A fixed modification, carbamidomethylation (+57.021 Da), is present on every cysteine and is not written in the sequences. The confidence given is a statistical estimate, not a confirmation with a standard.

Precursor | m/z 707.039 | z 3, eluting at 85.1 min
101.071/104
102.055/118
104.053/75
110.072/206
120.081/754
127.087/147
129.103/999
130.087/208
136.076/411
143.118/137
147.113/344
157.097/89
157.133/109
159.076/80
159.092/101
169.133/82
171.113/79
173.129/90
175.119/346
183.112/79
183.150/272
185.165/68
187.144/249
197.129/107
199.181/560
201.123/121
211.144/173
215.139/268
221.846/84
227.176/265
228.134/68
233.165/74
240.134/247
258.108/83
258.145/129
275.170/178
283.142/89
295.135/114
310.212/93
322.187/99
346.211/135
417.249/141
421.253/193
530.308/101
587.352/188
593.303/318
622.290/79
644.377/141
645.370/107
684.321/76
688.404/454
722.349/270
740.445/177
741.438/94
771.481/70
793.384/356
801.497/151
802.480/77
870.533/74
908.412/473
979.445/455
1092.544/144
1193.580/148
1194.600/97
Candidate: (carb)-LITLEQGKTLADAEGDVFR
Assignment confidence: strong
Other candidates: LITLEQGK(carb)TLADAEGDVFR (very weak)
Too few site-determining ions to place the modification firmly.
Chemical formula: C92H151N25O32
Share of listed intensity explained: 40%
Backbone bonds with an ion: 11 of 18
Source protein: Methylmalonate-semialdehyde/malonate-semialdehyde dehydrogenase [acylating], mitochondrial (ALDH6A1, Q02252)
Protein positions: 122-140
Protein's organism: Homo sapiens
Measured neutral mass: 2118.095 Da
Peaks accounted for under the best match: imm Q = 101.071 | imm E = 102.055 | imm F = 120.081 | a1 = 129.103 | b1 = 157.097 | y1 = 175.119 | internal-ADA = 258.108 | y2 = 322.187 | y3 = 421.253 | y5 = 593.303 | y6 = 722.349 | y7 = 793.384 | y8 = 908.412 | y9 = 979.445 | y10 = 1092.544 | y11 = 1193.580

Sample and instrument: Source organism: Homo sapiens. The proteins underwent trypsin digestion. Spectra were acquired by HCD fragmentation.